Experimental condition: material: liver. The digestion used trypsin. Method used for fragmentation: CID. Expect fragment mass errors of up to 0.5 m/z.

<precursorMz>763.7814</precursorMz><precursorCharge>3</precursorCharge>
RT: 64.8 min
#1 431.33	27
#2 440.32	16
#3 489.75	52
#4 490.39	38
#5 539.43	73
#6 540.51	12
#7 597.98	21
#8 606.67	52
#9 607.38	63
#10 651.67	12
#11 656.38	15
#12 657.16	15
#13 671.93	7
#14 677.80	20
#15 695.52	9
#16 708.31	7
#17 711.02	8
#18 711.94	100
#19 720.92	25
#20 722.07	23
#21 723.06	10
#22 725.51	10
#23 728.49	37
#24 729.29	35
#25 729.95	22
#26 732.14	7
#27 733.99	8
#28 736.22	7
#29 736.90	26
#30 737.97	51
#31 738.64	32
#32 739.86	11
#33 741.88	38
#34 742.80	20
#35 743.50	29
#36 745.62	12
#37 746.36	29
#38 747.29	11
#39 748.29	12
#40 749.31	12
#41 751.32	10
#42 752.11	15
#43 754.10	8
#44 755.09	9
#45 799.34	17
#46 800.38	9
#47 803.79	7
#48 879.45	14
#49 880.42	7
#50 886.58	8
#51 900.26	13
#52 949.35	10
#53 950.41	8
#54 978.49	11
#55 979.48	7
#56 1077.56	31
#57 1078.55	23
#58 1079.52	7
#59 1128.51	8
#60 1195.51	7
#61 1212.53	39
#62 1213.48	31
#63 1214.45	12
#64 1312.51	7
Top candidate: (cam)-RLGIPATIVVPNTTPALTIER
Conf.: 35%
Runners-up: something else - 65%
Measured neutral mass: 2288.322 Da
Peak identities: 440.32 is b8++, 489.75 is b9++, 539.43 is b10++, 597.98 is y11-H2O++, 606.67 is y11++, 656.38 is y12++, 695.52 is b13++, 736.90 is b14-H2O++, 746.36 is b14++, 799.34 is y7, 800.38 is y7 iso1, 879.45 is b8, 880.42 is b8 iso1, 886.58 is b17++, 978.49 is b9, 979.48 is b9 iso1, 1077.56 is b10, 1078.55 is b10 iso1, 1212.53 is y11, 1213.48 is y11 iso1